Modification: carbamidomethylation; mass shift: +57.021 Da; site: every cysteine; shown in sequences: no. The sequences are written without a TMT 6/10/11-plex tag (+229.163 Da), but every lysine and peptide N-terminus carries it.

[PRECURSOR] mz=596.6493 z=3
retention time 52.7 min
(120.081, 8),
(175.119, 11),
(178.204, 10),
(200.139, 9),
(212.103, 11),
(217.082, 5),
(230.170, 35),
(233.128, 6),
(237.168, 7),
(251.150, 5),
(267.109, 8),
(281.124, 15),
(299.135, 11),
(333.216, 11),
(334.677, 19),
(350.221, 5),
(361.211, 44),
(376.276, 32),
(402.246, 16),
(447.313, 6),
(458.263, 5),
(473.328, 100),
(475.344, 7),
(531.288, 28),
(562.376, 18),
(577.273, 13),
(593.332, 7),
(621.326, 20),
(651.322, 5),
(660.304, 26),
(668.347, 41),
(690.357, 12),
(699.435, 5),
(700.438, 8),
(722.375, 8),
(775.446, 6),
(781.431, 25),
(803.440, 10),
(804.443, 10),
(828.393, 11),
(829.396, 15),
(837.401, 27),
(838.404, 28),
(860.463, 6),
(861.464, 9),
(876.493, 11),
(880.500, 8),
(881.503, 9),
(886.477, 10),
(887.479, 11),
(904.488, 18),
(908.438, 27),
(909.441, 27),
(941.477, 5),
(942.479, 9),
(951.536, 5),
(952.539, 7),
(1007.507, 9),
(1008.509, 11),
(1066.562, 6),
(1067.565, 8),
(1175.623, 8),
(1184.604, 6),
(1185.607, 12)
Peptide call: MPYTDAVIHEVQR, probability 99%
Formula: C76[13C]4H127N20[15N]O23S; Calculated mass: 1786.9239 Da; Precursor error: +1.2 ppm; Explained intensity: 47%; Bonds covered: 11 of 12; Source protein: Cytochrome P450 2F2 (Cyp2f2, P33267); Position in protein: 346-358; Termini: one end was not made by the enzyme; Order taken from the database: V11-Q12
What each peak is:
mz,ion
175.119,y1
230.170,tag ion
333.216,a1
334.677,y5(2+)
350.221,internal VIH
361.211,b1
402.246,y3
458.263,b2
531.288,y4
593.332,a3
621.326,b3
651.322,y5-NH3
668.347,y5
722.375,b4
781.431,y6
837.401,b5
838.404,b5 iso1
880.500,y7
881.503,y7 iso1
908.438,b6
909.441,b6 iso1
951.536,y8
1007.507,b7
1008.509,b7 iso1
1066.562,y9

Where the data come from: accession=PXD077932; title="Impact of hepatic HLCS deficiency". Species: Mus musculus. Liver lysed in 8 M urea/TEAB, digested with LysC and trypsin, TMT 10-plex labelled, basic pH reverse-phase fractionation into 24 fractions, each run 2 h on Easy nLC 1200 with Orbitrap Fusion Lumos, HCD MS2. The sample: run type: fraction series; material: liver; genotype: Hlcs floxed; time: 24 h fasted; tmt mix: eGFP-injected control and iCre-injected Hlcs liver knockout; fraction: 14. Digestion protease: trypsin. Recorded with HCD fragmentation (instrument: Orbitrap Fusion Lumos).